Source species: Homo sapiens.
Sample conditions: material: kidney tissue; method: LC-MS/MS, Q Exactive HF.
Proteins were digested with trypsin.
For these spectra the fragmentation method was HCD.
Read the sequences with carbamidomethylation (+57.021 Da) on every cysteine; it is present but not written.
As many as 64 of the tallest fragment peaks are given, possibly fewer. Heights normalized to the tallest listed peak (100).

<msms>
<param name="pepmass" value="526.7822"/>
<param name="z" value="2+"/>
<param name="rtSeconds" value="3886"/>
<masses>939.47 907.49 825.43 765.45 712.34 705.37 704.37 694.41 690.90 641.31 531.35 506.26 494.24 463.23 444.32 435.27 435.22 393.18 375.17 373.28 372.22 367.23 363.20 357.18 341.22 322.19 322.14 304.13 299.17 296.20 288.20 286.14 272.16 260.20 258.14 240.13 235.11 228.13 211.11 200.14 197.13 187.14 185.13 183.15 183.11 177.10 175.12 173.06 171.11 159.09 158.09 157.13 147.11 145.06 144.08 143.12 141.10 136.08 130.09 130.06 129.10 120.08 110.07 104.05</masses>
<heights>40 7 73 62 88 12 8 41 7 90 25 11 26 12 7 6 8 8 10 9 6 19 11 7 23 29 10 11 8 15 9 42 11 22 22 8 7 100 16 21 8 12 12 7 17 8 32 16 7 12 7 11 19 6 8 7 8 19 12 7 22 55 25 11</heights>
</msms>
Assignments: [(175.12, "y1+ +R"), (363.20, "y3+ +ST"), (494.24, "y4+ +M"), (641.31, "y5+ +F"), (712.34, "y6+ +A"), (825.43, "y7+ +L"), (939.47, "y8+ +N"), (228.13, "b2+ +IN"), (341.22, "b3+ +L"), (158.09, "y1-NH3+"), (211.11, "b2-NH3+"), (200.14, "a2+"), (157.13, "int(LA-CO)"), (185.13, "int(LA)"), (299.17, "int(NLA)"), (104.05, "Imm-M"), (120.08, "Imm-F")]
Ranking:
1. INLAFMSTR: high, 99%
Monoisotopic mass: 1051.5485 Da
Matched intensity: 48%
From protein: Autophagy-related protein 13 (ATG13, O75143)
Taxon: Homo sapiens
Neutral mass: 1051.550 Da